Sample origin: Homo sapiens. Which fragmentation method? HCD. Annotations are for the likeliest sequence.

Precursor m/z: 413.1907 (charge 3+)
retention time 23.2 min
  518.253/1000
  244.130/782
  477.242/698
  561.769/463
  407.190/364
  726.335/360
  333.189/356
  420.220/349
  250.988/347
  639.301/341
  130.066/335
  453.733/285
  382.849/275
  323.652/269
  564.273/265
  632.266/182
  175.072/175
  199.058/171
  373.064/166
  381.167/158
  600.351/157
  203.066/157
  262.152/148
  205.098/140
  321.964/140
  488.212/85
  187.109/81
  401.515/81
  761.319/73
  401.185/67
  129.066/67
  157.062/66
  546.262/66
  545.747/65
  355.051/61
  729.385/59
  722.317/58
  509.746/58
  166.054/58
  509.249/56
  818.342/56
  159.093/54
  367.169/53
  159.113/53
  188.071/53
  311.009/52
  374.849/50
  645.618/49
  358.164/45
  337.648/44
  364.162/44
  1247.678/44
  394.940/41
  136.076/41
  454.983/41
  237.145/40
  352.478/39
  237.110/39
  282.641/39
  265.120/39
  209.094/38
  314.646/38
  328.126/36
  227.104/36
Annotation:
* 262.152 = y2+
* 333.189 = y3+
* 420.220 = y4+
* 477.242 = y5+
* 564.273 = y6+
* 282.641 = y6++
* 453.733 = y8++
* 518.253 = y9++
* 561.769 = y10++
* 374.849 = y10+++
* 203.066 = b2+
* 488.212 = b4+
* 337.648 = b5++
* 761.319 = b6+
* 381.167 = b6++
* 818.342 = b7+
* 546.262 = y6-H2O+
* 367.169 = y7-NH3++
* 509.249 = y9-H2O++
* 509.746 = y9-NH3++
* 175.072 = a2+
* 407.190 = precursor-H2O+++
* 159.093 = imm(W)
Proposed peptide: DSERWSGSASR
Confidence: secure, 99%
Could also be: -
Modified residues: none
Chemical formula: C49H76N18O20
Monoisotopic mass: 1236.5483 Da
Precursor mass error: +1.6 ppm
Matched intensity: 50%
Bonds covered: 9 of 10
Taxon: Homo sapiens
Neutral mass: 1236.550 Da
Residues whose order the peaks leave open: S10-R11